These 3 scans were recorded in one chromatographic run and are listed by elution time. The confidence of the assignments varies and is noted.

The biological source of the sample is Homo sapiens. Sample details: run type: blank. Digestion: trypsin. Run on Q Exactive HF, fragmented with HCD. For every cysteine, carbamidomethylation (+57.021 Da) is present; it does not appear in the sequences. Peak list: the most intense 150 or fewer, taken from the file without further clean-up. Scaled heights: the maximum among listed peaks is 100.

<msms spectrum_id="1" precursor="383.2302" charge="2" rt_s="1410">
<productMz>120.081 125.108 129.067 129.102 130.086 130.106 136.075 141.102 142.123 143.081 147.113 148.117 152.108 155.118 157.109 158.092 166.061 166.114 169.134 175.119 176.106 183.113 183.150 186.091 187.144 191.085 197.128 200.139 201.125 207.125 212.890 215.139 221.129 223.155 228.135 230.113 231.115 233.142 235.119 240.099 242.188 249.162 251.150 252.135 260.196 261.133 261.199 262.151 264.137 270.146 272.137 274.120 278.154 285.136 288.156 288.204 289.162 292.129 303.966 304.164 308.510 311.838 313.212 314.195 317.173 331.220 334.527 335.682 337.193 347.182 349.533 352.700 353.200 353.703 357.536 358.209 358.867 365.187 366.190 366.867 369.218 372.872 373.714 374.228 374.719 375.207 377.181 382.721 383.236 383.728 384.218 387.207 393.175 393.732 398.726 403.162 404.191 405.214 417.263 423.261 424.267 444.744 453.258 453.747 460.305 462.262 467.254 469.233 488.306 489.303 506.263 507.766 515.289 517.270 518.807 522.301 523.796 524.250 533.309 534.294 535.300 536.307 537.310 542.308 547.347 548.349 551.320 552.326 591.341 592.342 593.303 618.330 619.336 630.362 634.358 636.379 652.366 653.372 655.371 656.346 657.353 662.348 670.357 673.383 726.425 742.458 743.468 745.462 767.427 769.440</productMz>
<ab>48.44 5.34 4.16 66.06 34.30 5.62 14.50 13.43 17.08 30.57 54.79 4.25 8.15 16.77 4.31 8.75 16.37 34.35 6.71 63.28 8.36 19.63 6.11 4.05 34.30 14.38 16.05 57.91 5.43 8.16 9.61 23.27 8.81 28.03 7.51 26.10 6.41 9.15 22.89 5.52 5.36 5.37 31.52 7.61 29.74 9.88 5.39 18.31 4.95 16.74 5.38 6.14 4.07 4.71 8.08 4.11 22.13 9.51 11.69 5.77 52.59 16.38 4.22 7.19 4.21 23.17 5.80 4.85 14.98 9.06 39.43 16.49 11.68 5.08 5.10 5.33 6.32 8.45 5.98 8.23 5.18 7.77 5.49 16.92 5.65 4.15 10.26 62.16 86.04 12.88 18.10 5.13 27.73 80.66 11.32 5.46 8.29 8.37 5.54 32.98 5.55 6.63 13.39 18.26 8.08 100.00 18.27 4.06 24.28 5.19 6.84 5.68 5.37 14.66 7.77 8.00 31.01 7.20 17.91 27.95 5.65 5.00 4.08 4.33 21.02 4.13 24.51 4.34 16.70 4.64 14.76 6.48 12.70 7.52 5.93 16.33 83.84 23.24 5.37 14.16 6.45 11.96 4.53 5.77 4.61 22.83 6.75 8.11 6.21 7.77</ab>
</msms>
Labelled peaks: 147.113 y1, 260.196 y2, 460.305 y4, 547.347 y5, 393.175 b4, 506.263 b5, 619.336 b6, 129.102 y1-18, 130.086 y1-17, 242.188 y2-18, 278.154 a3, 374.228 parent-18^2, 374.719 parent-17^2, 120.081 imm F, 130.106 y1-18 iso1, 148.117 y1 iso1, 261.199 y2 iso1, 548.349 y5 iso1
Best match: FASSLLK
Chance of being right: 0.55
Also possible: FTSGIIK 0.05

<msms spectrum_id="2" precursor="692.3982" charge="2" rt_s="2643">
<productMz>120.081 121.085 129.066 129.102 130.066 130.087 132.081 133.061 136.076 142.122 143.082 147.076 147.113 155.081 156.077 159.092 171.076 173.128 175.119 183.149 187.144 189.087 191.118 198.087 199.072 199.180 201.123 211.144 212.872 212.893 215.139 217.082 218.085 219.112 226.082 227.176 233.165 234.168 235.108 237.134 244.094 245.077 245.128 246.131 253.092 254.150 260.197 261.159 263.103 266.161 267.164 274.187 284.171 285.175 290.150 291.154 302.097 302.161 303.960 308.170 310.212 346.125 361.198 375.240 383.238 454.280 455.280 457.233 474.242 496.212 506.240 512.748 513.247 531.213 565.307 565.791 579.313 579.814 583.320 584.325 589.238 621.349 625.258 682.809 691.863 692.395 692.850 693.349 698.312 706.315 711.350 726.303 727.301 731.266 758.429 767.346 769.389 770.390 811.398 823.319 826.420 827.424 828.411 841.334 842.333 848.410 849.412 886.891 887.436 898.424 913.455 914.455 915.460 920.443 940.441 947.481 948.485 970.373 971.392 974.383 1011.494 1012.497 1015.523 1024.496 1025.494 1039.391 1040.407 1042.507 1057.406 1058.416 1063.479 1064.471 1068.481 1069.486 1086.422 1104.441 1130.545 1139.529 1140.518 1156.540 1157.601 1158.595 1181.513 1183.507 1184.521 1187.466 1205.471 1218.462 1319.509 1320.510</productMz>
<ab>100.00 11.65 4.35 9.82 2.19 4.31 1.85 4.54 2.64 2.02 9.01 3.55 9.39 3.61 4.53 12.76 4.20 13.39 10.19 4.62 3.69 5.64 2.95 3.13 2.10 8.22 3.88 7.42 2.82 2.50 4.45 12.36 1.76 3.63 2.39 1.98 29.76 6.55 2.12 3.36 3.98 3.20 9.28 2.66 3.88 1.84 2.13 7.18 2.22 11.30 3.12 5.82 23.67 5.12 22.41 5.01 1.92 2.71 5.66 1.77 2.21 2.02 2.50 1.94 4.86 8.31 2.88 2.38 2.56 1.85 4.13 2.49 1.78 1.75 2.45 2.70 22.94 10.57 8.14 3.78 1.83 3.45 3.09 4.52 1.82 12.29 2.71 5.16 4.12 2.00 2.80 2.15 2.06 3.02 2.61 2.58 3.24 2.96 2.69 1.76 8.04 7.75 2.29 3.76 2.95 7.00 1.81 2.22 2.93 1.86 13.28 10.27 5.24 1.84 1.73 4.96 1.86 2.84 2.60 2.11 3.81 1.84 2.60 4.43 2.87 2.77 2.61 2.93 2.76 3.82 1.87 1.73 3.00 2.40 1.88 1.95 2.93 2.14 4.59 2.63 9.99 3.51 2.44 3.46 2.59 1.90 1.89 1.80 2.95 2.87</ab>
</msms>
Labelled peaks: 147.113 y1, 260.197 y2, 711.350 y5, 848.410 y6, 947.481 y7, 474.242 y7^2, 579.313 y9^2, 227.176 b2, 129.102 y1-18, 130.087 y1-17, 199.180 a2, 692.395 parent^2, 136.076 imm Y, 579.814 y9^2 iso1, 849.412 y6 iso1, 948.485 y7 iso1
Best match: LLPLVHQCYLK
Chance of being right: 0.90
Elemental formula: C65H106N16O15S
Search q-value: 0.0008
Protein match: Glutaredoxin-2, mitochondrial (GLRX2, Q9NS18)

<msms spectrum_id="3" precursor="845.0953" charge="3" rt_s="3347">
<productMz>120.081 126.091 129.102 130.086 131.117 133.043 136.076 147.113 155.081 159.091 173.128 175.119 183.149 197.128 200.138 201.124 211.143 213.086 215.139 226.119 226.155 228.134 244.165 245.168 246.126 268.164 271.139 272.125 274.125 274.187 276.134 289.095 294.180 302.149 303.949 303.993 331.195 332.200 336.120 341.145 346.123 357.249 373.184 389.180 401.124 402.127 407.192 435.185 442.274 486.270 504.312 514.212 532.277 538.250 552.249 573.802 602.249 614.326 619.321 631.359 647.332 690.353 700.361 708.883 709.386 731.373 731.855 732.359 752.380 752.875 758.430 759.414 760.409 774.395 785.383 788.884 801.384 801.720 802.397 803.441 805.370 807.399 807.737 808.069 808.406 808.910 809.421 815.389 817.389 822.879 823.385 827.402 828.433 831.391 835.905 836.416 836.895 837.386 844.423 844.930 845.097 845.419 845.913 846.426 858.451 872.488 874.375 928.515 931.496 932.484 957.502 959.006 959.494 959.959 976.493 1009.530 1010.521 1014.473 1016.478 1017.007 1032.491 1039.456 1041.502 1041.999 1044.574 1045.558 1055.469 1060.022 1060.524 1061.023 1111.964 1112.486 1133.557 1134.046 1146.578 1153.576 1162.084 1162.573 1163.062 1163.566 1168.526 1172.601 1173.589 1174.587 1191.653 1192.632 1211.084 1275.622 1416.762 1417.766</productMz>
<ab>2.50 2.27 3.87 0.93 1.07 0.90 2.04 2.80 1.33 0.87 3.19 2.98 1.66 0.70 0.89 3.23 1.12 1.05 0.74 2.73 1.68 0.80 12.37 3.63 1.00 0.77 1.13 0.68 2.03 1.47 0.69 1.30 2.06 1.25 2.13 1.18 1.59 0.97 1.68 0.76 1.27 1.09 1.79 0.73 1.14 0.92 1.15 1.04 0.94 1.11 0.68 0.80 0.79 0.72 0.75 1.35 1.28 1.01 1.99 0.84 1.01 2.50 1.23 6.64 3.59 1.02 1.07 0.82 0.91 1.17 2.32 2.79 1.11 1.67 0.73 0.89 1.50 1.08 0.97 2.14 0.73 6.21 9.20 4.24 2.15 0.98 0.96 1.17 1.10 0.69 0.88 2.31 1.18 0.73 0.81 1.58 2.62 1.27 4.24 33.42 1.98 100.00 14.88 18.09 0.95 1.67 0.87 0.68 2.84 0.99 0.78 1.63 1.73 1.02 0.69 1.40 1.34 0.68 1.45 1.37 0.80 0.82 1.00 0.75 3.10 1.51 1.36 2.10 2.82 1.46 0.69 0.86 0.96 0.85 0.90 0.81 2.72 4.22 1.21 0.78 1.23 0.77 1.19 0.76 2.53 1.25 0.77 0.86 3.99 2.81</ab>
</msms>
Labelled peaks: 175.119 y1, 274.187 y2, 532.277 y4, 759.414 y6, 872.488 y7, 1009.530 y8, 1146.578 y9, 573.802 y9^2, 1275.622 y10, 752.380 y12^2, 858.451 y14^2, 959.006 y16^2, 1060.022 y18^2, 1133.557 y19^2, 1162.084 y20^2, 807.399 y21^3, 211.143 b2, 268.164 b3, 831.391 b15^2, 614.326 y5-17, 1153.576 y20-17^2, 822.879 b15-17^2, 183.149 a2, 845.097 parent^3, 120.081 imm F, 752.875 y12^2 iso1, 807.737 y21^3 iso1, 808.069 y21^3 iso2, 808.406 y21^3 iso3, 823.385 b15-17^2 iso1, 1060.524 y18^2 iso1, 1061.023 y18^2 iso2
Best match: LPGFSDSNVIEVEHHLQVEEVR
Chance of being right: 0.99
Elemental formula: C111H173N31O37
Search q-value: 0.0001
Protein match: Lysyl oxidase homolog 3 (LOXL3, P58215)